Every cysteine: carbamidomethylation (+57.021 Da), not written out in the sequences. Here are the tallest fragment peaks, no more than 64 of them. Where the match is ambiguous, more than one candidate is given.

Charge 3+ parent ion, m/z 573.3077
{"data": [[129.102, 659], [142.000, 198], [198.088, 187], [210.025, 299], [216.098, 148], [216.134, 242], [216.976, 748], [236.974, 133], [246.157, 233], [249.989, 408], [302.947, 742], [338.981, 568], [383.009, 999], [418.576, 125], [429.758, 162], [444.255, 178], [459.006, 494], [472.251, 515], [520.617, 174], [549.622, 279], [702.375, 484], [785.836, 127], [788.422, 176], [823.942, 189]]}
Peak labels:
m/z 246.157: y2 +AR
m/z 472.251: y4 +PE
m/z 788.422: y7 +SKT
m/z 444.255: y8²⁺ +V
m/z 520.617: y15³⁺
m/z 823.942: y16²⁺ +S
m/z 216.098: b3 +ASG
m/z 702.375: b8
m/z 198.088: b3-H2O
Possible identities:
1) ASGVSKATEVSKTPEAR (very likely, 90%)
Modifications: none
Theoretical neutral mass: 1716.9006 Da
Precursor mass error: +0.4 ppm
Intensity explained: 27%
Cleavages seen: 8 of 16
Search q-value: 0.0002
Protein: Melanoma-associated antigen D2 (MAGED2, Q9UNF1)
Taxon: Homo sapiens
Precursor neutral mass: 1716.901 Da
Residues the ladder does not order: V4-T8, S11-T13, P14-E15, A16-R17

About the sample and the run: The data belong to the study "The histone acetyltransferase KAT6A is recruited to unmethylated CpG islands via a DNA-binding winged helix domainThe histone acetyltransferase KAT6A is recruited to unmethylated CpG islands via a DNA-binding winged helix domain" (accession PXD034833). This sample is of Homo sapiens origin. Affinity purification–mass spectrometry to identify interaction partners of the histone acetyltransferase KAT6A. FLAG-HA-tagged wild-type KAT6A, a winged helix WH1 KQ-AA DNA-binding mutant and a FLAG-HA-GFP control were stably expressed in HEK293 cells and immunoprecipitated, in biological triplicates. Recorded for this sample: strain: HEK293; material: cells; extract: FLAG immunoprecipitation. Protease used: trypsin. Tandem mass spectra were obtained on Q Exactive HF by means of HCD fragmentation.